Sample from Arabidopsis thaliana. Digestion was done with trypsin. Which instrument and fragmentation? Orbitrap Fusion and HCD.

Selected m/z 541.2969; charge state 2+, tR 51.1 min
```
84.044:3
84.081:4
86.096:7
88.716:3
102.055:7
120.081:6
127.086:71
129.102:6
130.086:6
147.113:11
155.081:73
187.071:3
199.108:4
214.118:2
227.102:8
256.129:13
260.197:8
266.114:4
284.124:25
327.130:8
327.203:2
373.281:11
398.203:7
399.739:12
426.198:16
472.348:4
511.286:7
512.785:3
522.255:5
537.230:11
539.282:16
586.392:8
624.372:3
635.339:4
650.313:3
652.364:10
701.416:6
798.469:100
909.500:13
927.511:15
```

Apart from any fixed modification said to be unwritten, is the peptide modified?
No, none.

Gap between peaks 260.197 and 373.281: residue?
A difference of 113.084 is observed; it matches leucine or isoleucine (L/I), residue mass 113.084.

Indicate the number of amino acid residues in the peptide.
Residue count: 10.

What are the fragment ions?
147.11 is y1, 260.20 is y2, 373.28 is y3, 472.35 is y4, 586.39 is y5, 701.42 is y6, 798.47 is y7, 399.74 is y7++, 927.51 is y8, 512.79 is y9++, 155.08 is b2, 284.12 is b3, 129.10 is y1-H2O, 130.09 is y1-NH3, 909.50 is y8-H2O, 266.11 is b3-H2O, 127.09 is a2, 256.13 is a3, 199.11 is internal PE-CO, 214.12 is internal NV, 227.10 is internal PE, 327.13 is internal PDN, 327.20 is internal NVL, 426.20 is internal PDNV, 539.28 is internal PDNVL, 652.36 is internal PDNVLL, 84.04 is Imm-E-H2O, 84.08 is Imm-K-NH3, 86.10 is Imm-L/I, 102.06 is Imm-E

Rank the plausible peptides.
GPEPDNVLLK
Probability: 0.99

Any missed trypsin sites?
None present.